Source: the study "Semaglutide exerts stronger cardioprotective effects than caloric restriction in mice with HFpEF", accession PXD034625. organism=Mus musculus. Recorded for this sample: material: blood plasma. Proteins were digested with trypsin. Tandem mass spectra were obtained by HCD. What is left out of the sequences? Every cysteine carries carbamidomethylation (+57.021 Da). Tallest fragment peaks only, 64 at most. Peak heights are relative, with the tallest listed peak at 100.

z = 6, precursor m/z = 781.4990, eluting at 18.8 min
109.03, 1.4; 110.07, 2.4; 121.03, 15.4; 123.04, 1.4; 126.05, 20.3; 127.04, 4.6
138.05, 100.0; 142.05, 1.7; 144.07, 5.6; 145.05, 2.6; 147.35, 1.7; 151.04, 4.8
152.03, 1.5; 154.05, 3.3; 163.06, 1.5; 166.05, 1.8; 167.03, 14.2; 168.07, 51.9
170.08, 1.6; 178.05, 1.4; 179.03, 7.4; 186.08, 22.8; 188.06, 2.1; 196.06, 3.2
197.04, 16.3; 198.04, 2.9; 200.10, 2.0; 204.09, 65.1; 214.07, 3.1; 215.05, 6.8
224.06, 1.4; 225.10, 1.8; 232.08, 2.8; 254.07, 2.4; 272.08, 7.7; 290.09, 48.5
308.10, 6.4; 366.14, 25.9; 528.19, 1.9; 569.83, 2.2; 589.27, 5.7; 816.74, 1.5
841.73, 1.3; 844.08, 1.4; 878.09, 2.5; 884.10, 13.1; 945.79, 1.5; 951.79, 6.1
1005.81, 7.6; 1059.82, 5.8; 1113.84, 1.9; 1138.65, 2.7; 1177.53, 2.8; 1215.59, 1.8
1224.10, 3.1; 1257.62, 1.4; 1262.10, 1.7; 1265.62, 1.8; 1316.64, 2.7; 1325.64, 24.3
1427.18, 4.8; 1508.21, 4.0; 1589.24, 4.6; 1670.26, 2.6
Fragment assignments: none made
Sequence: none found
Precursor neutral mass: 4682.950 Da